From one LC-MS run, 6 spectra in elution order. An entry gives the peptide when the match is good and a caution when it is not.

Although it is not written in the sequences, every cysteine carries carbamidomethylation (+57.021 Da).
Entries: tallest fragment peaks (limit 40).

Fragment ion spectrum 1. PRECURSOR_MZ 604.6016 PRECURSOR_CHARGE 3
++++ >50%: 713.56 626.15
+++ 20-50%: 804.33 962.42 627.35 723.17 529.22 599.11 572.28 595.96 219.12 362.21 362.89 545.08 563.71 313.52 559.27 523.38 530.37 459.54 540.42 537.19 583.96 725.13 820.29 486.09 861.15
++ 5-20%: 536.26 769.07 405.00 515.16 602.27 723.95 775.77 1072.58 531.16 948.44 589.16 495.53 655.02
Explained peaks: 529.22: y4, 626.15: y5, 313.52: y5^2, 723.17: y6, 362.21: y6^2, 713.56: y12^2, 545.08: b9^2, 536.26: b9-H2O^2, 486.09: b8-NH3^2 or b8-H2O^2
Best candidate: CPEPKSCD[Methyl]TPPPCPR
Match probability: 25%
Alternative assignments: CPEPK[Methyl]SCDTPPPCPR, probability 10%

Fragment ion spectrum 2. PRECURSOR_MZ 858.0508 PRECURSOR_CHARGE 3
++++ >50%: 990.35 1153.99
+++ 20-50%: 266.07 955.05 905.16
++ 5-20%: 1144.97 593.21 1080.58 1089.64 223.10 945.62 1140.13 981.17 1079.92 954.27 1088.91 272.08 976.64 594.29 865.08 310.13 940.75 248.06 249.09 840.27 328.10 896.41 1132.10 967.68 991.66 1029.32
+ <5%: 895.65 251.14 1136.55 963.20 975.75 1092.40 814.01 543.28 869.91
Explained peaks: 840.27: y6, 954.27: y19^2, 990.35: y20^2, 896.41: b10, 945.62: y19-H2O^2, 981.17: y20-H2O^2, 1092.40: b13-NH3, 1153.99: b24-H2O^2 or b24-NH3^2
Best candidate: QDVPGPASSGAAAASAHAADWNKYDD
Match probability: 55%

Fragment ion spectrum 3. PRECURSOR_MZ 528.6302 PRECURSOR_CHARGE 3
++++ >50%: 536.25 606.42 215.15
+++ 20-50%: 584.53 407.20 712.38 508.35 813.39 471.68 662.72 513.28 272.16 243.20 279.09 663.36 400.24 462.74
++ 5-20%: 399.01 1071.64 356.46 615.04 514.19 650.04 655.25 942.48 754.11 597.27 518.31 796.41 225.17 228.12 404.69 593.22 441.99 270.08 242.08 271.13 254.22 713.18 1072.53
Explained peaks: 272.16: y2, 400.24: y3, 584.53: y5, 655.25: y6, 712.38: y7, 813.39: y8, 407.20: y8^2, 942.48: y9, 471.68: y9^2, 615.04: y11^2, 243.20: b2, 593.22: b11^2, 254.22: y2-H2O, 225.17: b2-H2O, 215.15: a2, 513.28: y4 or b4, 536.25: y10^2 or b10^2, 1071.64: y10 or b10, 713.18: y7 M+1
Best candidate: ELLR[Deamidated]EETGAALKPR
Match probability: 90%
Elemental formula: C68H118N20O23
Calculated monoisotopic mass: 1582.8679 Da
Matched intensity: 56%
Bond coverage: 9 of 13
Residues the ladder does not order: E1-L2, R4-E5, A10-L11, P13-R14

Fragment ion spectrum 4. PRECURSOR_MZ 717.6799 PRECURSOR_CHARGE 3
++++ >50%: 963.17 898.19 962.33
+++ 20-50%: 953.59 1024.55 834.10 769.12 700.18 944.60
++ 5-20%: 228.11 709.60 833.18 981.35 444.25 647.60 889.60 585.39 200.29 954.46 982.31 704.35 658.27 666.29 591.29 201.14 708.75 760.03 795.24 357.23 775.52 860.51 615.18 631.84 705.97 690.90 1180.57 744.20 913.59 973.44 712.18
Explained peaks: none
Best candidate: unidentified

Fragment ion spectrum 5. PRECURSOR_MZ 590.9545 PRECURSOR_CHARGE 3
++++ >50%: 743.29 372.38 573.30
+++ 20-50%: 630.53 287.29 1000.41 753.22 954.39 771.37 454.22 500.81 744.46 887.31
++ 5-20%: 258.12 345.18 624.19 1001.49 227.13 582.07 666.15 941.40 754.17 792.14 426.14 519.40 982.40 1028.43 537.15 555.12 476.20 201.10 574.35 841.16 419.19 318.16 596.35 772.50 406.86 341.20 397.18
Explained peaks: 345.18: y3, 476.20: y4, 573.30: y5, 287.29: y5^2, 743.29: y7, 372.38: y7^2, 887.31: y9, 1000.41: y10, 500.81: y10^2, 341.20: b4, 454.22: b5, 624.19: b7, 771.37: b8, 941.40: b10, 1028.43: b11, 982.40: y10-H2O, 772.50: b8 M+1, 1001.49: y10 M+1
Best candidate: GP[Oxidation]P[Oxidation]GLP[Oxidation]GFP[Oxidation]GSP[Oxidation]GPMGIR
Match probability: 70%

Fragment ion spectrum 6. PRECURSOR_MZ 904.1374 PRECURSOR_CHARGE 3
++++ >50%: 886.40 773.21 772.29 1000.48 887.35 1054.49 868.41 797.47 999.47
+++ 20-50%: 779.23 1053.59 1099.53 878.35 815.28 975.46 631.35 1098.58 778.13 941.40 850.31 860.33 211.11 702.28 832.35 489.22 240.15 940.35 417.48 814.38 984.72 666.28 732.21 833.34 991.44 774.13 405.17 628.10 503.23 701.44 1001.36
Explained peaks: 489.22: y4, 772.29: y6, 887.35: y7, 1000.48: y8, 1099.53: y9, 886.40: y15^2, 940.35: b7, 1053.59: b8, 701.44: b11^2, 797.47: b13-H2O^2, 1001.36: y8 M+1
Best candidate: FPQYLQYLYQGPIVLN[Deamidated]PWDQVK
Match probability: 40%
Alternative assignments: FPQYLQ[Deamidated]YLYQGPIVLNPWDQVK, probability 25%; FPQ[Deamidated]YLQYLYQGPIVLNPWDQVK, probability 10%; FPQYLQYLYQ[Deamidated]GPIVLNPWDQVK, probability 5%

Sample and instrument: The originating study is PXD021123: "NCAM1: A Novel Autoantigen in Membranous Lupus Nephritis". Biological source: Homo sapiens. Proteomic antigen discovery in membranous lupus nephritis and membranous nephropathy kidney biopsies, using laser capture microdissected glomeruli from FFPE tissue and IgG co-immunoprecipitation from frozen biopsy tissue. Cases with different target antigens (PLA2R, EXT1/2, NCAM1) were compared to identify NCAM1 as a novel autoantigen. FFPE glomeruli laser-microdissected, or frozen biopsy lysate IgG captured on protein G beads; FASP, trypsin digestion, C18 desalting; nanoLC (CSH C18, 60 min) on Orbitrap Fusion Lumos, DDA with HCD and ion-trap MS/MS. The digestion used trypsin. The instrument was Orbitrap Fusion Lumos, and the fragmentation method was HCD. MS2 resolution: low (0.5 m/z tolerance).